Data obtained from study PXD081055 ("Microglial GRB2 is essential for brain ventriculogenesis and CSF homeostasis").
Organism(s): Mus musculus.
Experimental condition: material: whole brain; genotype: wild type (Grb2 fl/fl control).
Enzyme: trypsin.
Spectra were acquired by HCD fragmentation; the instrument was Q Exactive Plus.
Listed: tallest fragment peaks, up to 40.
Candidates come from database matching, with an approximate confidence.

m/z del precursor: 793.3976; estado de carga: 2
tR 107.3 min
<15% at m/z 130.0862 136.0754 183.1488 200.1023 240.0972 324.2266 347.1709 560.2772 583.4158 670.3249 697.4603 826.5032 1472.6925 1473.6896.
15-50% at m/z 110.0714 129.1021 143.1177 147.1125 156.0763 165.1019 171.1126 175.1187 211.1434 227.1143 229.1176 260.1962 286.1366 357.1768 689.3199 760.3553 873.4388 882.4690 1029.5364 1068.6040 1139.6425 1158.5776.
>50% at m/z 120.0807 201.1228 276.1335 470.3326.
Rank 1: VEQAEFSELNLVAH, 99%
Modified residues: none
Source protein: Synapsin-2 (Syn2, Q64332)
Protein positions: 144-157
Species: Mus musculus
Measured neutral mass: 1584.781 Da
Cleavage: one end was not made by the enzyme
Matched peaks:
110.0714	Imm-H
120.0807	Imm-F
156.0763	y(1)
201.1228	a(2)
227.1143	y(2)
229.1176	b(2)
357.1768	b(3)
882.4690	y(8)
1029.5364	y(9)
1158.5776	y(10)